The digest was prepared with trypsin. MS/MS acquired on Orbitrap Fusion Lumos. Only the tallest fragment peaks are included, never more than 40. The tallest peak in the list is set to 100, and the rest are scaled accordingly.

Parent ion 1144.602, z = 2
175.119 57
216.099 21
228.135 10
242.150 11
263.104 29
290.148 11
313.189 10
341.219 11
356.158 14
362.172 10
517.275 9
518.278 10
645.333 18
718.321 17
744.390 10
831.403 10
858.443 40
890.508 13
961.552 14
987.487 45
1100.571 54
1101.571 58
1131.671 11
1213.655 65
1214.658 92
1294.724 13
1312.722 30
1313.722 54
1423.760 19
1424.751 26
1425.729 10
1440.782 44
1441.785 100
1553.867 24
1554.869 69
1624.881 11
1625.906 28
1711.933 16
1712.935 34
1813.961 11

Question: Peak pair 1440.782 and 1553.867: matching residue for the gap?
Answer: Gap of 113.085 observed, consistent with residue mass 113.084 for leucine or isoleucine (L/I).

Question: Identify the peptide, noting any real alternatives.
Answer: FDVNTSAIQVLIENVQNLDR, probability 0.99

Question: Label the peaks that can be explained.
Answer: 175.119 y1; 290.148 y2; 517.275 y4; 645.333 y5; 858.443 y7; 987.487 y8; 1100.571 y9; 1213.655 y10; 1312.722 y11; 1440.782 y12; 1553.867 y13; 1711.933 y15; 263.104 b2; 362.172 b3; 1294.724 y11-H2O; 1423.760 y12-NH3; 216.099 int NT; 228.135 int QV; 242.150 int IQ; 313.189 int AIQ; 341.219 int IQV; 1101.571 y9 M+1; 1214.658 y10 M+1; 1424.751 y12-NH3 M+1

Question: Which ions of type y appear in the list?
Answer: y1, y2, y4, y5, y7, y8, y9, y10, y11, y12, y13 and y15.